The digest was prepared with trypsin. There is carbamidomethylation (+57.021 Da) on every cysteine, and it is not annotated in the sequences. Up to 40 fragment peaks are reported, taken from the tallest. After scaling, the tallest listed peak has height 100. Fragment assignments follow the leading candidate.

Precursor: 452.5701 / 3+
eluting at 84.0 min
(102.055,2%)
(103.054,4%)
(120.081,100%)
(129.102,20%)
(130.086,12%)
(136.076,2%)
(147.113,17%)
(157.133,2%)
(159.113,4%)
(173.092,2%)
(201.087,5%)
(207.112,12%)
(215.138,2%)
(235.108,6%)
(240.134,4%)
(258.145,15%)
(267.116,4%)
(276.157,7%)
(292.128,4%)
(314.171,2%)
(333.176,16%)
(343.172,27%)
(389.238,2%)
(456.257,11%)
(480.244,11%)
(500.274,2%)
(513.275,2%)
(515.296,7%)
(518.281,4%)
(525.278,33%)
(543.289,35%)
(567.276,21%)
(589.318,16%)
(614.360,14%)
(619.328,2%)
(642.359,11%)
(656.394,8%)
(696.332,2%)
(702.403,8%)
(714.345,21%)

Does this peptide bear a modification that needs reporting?
The answer is no.

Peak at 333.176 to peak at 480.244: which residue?
The separation is 147.068, consistent with phenylalanine (F) at residue mass 147.068.

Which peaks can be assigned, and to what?
102.06: imm. E, 120.08: imm. F, 129.10: y1-H2O+, 130.09: y1-NH3+, 147.11: y1+, 207.11: internal FS-CO, 235.11: internal FS, 258.15: y2-H2O+, 276.16: y2+, 292.13: internal SFG, 333.18: y3+, 343.17: b3+, 456.26: b4+, 480.24: y4+, 515.30: a5+, 525.28: b5-H2O+, 543.29: b5+, 567.28: y5+, 614.36: a6+, 642.36: b6+, 696.33: y6-H2O+, 714.35: y6+

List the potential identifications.
RADLSVFSFGEK
Confidence in the match: high, 99%
Further peaks fit a co-eluting peptide: KETLALIAEIEK (3+, m/z 453.27): 389.24: y3+, 518.28: y4+, 589.32: y5+, 656.39: b6+, 702.40: y6+